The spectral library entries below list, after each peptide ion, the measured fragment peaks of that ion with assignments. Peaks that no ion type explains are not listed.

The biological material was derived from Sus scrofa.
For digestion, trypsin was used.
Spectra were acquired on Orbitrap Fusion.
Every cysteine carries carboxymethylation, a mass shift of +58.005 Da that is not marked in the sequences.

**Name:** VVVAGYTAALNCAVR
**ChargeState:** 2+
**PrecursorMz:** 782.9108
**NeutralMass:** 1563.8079
1) 136.076 : 67 <imm. Y>
2) 143.118 : 49 <int. VA-CO>
3) 171.113 : 50 <int. VA>
4) 171.149 : 403 <a2+>
5) 175.119 : 93 <y1+>
6) 199.144 : 548 <b2+>
7) 228.134 : 88 <int. LN>
8) 270.182 : 95 <int. VVA>
9) 298.213 : 335 <b3+>
10) 327.203 : 124 <int. VVAG>
11) 341.255 : 38 <a4+>
12) 369.250 : 81 <b4+>
13) 391.199 : 87 <int. VAGY>
14) 398.277 : 48 <a5+>
15) 426.272 : 67 <b5+>
16) 506.241 : 66 <y4+>
17) 561.339 : 81 <a6+>
18) 589.333 : 50 <b6+>
19) 589.785 : 34 <y11-H2O++>
20) 620.284 : 257 <y5+>
21) 625.304 : 40 <y12-H2O++>
22) 674.839 : 65 <y13-H2O++>
23) 733.369 : 337 <y6+>
24) 743.406 : 38 <b8-H2O+>
25) 804.405 : 560 <y7+>
26) 875.441 : 657 <y8+>
27) 976.488 : 996 <y9+>
28) 1139.550 : 392 <y10+>
29) 1178.577 : 49 <y11-H2O+>
30) 1179.560 : 42 <y11-NH3+>
31) 1196.571 : 1000 <y11+>
32) 1249.593 : 34 <y12-H2O+>
33) 1267.608 : 784 <y12+>
34) 1366.674 : 324 <y13+>
Certainty: very strong, 99%